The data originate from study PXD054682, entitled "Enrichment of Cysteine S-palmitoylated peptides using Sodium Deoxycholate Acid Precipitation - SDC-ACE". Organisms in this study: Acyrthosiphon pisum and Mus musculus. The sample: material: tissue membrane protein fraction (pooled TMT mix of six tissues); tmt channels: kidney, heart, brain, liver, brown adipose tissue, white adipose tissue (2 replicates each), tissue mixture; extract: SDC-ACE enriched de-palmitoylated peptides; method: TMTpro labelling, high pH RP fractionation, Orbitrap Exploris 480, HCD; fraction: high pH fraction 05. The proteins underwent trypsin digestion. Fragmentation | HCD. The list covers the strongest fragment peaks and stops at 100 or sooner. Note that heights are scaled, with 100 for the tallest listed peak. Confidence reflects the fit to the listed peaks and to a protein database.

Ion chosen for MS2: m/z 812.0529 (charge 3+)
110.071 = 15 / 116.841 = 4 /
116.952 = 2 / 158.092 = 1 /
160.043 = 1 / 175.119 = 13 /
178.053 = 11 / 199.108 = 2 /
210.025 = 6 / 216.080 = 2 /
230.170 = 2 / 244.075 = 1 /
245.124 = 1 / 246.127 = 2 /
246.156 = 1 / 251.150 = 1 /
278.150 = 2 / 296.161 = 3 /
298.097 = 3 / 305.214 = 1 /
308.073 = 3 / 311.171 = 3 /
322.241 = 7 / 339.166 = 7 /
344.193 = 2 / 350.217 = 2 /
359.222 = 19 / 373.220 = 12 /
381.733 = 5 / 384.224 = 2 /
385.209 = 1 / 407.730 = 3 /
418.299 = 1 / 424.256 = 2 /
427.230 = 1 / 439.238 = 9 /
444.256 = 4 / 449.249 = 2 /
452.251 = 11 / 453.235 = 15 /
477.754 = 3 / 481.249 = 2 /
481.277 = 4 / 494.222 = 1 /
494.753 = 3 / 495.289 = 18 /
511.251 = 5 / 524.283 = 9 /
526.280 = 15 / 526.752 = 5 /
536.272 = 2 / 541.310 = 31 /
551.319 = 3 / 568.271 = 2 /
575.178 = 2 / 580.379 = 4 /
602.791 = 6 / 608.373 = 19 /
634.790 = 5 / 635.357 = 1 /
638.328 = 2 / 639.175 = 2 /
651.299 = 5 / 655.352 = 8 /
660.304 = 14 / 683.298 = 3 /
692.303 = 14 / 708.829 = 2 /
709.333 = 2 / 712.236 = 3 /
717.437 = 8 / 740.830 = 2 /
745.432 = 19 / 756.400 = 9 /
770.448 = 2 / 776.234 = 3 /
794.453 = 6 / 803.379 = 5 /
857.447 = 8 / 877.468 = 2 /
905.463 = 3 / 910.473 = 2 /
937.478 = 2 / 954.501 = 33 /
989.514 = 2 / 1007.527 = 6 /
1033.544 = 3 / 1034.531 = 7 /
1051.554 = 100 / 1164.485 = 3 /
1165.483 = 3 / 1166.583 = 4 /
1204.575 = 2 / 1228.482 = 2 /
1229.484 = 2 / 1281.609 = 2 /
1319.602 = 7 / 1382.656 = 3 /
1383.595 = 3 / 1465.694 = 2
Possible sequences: {"(+304.21)-W(+3.99)LHC(+57.02)M(+15.99)TDDPPTTNPPTAR": 0.90}
Modified residues: a TMTpro tag on the N-terminus, oxidation to kynurenine on W1, carbamidomethylation on C4 and oxidation on M5
Formula: C97[13C]7H161N27[15N]2O34S2
Precursor error: -0.4 ppm
Intensity explained: 69%
Bond coverage: 16 of 17
Order taken from the database: P15-T16
Annotation: H immonium at 110.071, y1-NH3 at 158.092, y1 at 175.119, int. PT at 199.108, y2 at 246.156, int. LH at 251.150, int. PPT-H2O at 278.150, int. PPT at 296.161, int. HC(+57.02) at 298.097, intact tag at 305.214, int. C(+57.02)M(+15.99) at 308.073, b3 2+ at 373.220, y4-NH3 at 427.230, y4 at 444.256, b4 2+ at 453.235, y9 2+ at 477.754, b1 at 495.289, int. PPTTN at 511.251, y5-NH3 at 524.283, y10 2+ at 526.280, b5 2+ at 526.752, y5 at 541.310, b6-H2O 2+ at 568.271, a2 at 580.379, b2 at 608.373, b7 2+ at 634.790, y6-NH3 at 638.328, y6 at 655.352, b8-H2O 2+ at 683.298, b8 2+ at 692.303, a3 at 717.437, b9 2+ at 740.830, b3 at 745.432, y7 at 756.400, y8 at 857.447, a4 at 877.468, b4 at 905.463, y9-NH3 at 937.478, y9 at 954.501, y10-H2O at 1033.544, y10-NH3 at 1034.531, y10 at 1051.554, y11 at 1166.583, b7-CH4SO at 1204.575, y12 at 1281.609, b8-CH4SO at 1319.602, y13 at 1382.656, b8 at 1383.595, y14-CH4SO at 1465.694